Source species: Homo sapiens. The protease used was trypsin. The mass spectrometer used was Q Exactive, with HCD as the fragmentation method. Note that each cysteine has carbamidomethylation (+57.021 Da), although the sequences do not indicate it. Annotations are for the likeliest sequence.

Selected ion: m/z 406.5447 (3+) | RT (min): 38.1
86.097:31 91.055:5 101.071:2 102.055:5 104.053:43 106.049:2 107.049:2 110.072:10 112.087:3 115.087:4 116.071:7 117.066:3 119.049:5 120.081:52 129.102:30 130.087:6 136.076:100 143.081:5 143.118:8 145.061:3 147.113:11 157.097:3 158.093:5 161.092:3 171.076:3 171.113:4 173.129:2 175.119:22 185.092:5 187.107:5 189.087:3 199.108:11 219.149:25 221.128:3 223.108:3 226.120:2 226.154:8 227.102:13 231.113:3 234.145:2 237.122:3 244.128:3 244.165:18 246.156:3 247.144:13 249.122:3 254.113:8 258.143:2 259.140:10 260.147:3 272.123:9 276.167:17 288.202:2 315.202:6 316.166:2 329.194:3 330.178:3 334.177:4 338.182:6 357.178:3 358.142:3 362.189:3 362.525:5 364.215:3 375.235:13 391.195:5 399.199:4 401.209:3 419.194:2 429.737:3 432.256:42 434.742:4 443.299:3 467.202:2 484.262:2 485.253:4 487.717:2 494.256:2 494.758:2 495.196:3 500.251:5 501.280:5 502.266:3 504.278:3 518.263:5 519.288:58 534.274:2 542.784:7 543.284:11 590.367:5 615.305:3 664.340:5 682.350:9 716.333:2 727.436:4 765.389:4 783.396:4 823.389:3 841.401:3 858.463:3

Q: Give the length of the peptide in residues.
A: Length: 11 residues.

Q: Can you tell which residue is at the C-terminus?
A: Arginine [R].

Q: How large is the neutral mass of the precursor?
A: 1216.612 Da, the result of (m/z minus 1.00728) times 3.

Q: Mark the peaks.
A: 136.08 immonium Y, 519.29 y5, 120.08 immonium F, 432.26 y4, 129.10 int. GV-CO, 219.15 a2, 175.12 y1, 276.17 y2, 247.14 b2, 375.24 y3, 259.14 y2-NH3, 682.35 y6, 187.11 int. VS, 518.26 b5-H2O, 501.28 y5-H2O, 158.09 y1-NH3, 664.34 y6-H2O, 783.40 y7, 765.39 y7-H2O, 334.18 b3, 145.06 int. SG, 157.10 int. GV, 171.08 int. ST-H2O, 189.09 int. ST, 161.09 int. ST-CO, 112.09 immonium R-NH3, 117.07 int. SG-CO, 244.13 int. SGV, 260.15 y5++, 502.27 y5-NH3, 226.12 int. SGV-H2O, 258.14 int. GVT, 316.17 b3-H2O

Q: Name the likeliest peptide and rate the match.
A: FVSTTYSGVTR (confident)
Apparently also in the isolation window: MPEMHFKAPK (3+, m/z 405.87): 147.11 y1, 244.17 y2, 315.20 y3, 358.14 b3, 443.30 y4, 590.37 y5, 858.46 y7